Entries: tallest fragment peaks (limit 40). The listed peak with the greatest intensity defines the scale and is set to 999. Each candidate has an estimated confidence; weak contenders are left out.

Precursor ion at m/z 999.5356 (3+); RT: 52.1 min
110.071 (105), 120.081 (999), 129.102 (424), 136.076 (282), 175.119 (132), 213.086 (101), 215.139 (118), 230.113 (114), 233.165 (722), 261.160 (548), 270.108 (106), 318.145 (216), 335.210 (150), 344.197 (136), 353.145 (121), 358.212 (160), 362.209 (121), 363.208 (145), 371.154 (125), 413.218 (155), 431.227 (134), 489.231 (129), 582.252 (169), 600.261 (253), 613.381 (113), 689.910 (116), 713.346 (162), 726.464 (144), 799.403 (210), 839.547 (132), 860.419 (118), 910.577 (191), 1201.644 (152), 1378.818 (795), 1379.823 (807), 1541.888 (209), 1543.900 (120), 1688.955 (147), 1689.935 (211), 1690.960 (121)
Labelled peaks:
ion	m/z
y3 +PNK	358.21
y5 +RV	613.38
y6 +I	726.46
y7 +I	839.55
y8 +A	910.58
y13	1378.82
y13^2	689.91
y14 +Y	1541.89
y15 +F	1688.96
b2 +FL	261.16
b3 +T	362.21
y1-18	129.10
b3-18	344.20
b4-18	431.23
a2	233.17
PD internal	213.09
LT internal	215.14
TQ internal	230.11
PDG internal	270.11
PDGT internal	371.15
PDGTTQ internal	600.26
F immonium	120.08
Y immonium	136.08
y13 13C	1379.82
Peptide call: FLTSFPDGTTQIFYPSGNLAIIRVPNK (highly likely)
Theoretical neutral mass: 2995.5807 Da | Explained intensity: 74% | Measured neutral mass: 2995.585 Da

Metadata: Fragmentation was done with HCD. Material: synthetic peptides.